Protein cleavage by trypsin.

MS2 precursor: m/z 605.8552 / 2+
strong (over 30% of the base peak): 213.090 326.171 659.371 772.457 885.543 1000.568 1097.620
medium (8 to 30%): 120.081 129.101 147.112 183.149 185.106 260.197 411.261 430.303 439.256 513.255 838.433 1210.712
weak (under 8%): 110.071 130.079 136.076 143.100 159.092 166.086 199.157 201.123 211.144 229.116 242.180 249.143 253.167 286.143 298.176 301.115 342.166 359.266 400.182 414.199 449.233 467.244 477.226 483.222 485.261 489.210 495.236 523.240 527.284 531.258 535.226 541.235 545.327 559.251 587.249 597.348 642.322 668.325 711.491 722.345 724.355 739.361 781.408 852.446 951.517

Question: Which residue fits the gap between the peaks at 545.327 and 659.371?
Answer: The gap is 114.044, which matches asparagine (N), residue mass 114.043.

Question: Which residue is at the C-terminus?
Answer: K, that is, lysine.

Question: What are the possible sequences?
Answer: LPDILNDAVLK
Probability: 0.99

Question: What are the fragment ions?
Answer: 1097.620 y(10)+; 1000.568 y(9)+; 772.457 y(7)+; 326.171 b(3)+; 885.543 y(8)+; 659.371 y(6)+; 147.112 y(1)+; 260.197 y(2)+; 129.101 y(1)-H2O+; 183.149 a(2)+; 411.261 a(4)+; 439.256 b(4)+; 1210.712 precursor+; 430.303 y(4)+; 211.144 b(2)+; 668.325 int(PDILND); 201.123 int(DI-CO); 545.327 y(5)+; 951.517 b(9)+; 400.182 int(NDAV); 359.266 y(3)+; 781.408 b(7)+; 852.446 b(8)+; 414.199 int(LNDA); 301.115 int(NDA); 298.176 a(3)+; 597.348 precursor-NH3++; 229.116 int(DI)

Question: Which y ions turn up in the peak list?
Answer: y1, y2, y3, y4, y5, y6, y7, y8, y9 and y10.

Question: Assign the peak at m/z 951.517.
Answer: mz=951.517; ion=b(9)+; description=the first 9 residues (LPDILNDAV), charge 1+